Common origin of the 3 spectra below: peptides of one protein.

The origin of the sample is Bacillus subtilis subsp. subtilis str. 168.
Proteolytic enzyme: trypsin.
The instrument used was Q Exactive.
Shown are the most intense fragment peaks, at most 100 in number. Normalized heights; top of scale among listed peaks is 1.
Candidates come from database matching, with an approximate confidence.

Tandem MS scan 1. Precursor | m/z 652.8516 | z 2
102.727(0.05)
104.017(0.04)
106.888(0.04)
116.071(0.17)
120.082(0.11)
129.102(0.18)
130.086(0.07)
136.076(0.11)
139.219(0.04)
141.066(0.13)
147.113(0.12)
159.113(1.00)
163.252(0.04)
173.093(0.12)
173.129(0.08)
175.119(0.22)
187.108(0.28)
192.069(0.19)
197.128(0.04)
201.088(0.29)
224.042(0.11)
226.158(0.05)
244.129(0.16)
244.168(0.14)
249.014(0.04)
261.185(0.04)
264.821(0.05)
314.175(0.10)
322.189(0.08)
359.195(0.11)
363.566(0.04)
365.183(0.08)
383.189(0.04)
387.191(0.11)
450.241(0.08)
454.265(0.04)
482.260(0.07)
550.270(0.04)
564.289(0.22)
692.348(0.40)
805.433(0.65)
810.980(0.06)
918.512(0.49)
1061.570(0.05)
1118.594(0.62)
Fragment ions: 175.12 is y1; 322.19 is y2; 450.24 is y3; 564.29 is y4; 692.35 is y5; 805.43 is y6; 918.51 is y7; 1061.57 is y8; 1118.59 is y9; 187.11 is b2; 244.13 is b3; 387.19 is b4; 482.26 is b5-H2O; 159.11 is a2; 359.20 is a4; 173.09 is internal GE[Methyl]-CO; 201.09 is internal GE[Methyl]; 120.08 is imm. F
Top hit: SVGE[Methyl]LLQNQFR - 0.90

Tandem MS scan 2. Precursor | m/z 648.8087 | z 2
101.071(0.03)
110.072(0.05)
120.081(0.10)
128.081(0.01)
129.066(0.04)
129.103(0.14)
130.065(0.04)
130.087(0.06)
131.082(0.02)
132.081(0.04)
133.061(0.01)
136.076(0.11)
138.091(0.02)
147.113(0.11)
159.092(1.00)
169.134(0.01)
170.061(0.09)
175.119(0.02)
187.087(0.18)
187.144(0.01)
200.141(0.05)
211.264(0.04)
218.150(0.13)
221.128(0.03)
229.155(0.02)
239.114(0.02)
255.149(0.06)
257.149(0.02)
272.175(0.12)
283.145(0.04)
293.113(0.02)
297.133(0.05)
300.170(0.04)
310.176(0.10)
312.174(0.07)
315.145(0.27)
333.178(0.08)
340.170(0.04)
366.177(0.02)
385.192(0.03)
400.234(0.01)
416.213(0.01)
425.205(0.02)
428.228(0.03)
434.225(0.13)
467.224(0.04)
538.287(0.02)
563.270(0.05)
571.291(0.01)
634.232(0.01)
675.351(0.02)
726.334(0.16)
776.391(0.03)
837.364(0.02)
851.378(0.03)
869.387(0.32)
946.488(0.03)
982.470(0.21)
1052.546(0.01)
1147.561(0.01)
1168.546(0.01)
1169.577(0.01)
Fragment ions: 147.11 is y1; 218.15 is y2; 333.18 is y3; 434.23 is y4; 563.27 is y5; 726.33 is y6; 869.39 is y7; 982.47 is y8; 1168.55 is y9; 129.07 is b2; 315.15 is b3; 428.23 is b4; 571.29 is b5; 129.10 is y1-H2O; 130.09 is y1-NH3; 200.14 is y2-H2O; 416.21 is y4-H2O; 851.38 is y7-H2O; 297.13 is b3-H2O; 101.07 is a2; 400.23 is a4; 229.16 is internal LE[Methyl]-CO; 257.15 is internal LE[Methyl]; 272.18 is internal WL-CO; 293.11 is internal YE; 300.17 is internal WL; 136.08 is imm. Y; 159.09 is imm. W
Top hit: GAWLE[Methyl]YETDAK - 0.90

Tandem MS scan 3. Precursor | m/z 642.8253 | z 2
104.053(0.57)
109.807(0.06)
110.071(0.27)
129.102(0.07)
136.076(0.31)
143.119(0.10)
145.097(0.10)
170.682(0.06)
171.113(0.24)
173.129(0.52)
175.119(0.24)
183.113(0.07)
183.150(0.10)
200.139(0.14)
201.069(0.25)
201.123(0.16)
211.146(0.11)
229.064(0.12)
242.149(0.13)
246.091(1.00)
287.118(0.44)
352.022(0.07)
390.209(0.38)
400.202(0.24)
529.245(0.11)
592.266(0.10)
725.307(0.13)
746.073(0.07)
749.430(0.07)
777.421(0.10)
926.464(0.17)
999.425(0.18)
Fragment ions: 287.12 is y2; 400.20 is y3; 529.25 is y4; 246.09 is b2; 229.06 is b2-NH3; 143.12 is internal IG-CO; 171.11 is internal IG; 104.05 is imm. M; 110.07 is imm. H
Top hit: MNIGQVLELHM - 0.99

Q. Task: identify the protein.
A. DNA-directed RNA polymerase subunit beta (rpoB, P37870).

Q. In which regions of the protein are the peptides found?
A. GAWLEYETDAK (167-177), SVGELLQNQFR (411-421), MNIGQVLELHM (966-976).

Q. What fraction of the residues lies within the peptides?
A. 3% of the sequence (33 out of 1193 residues).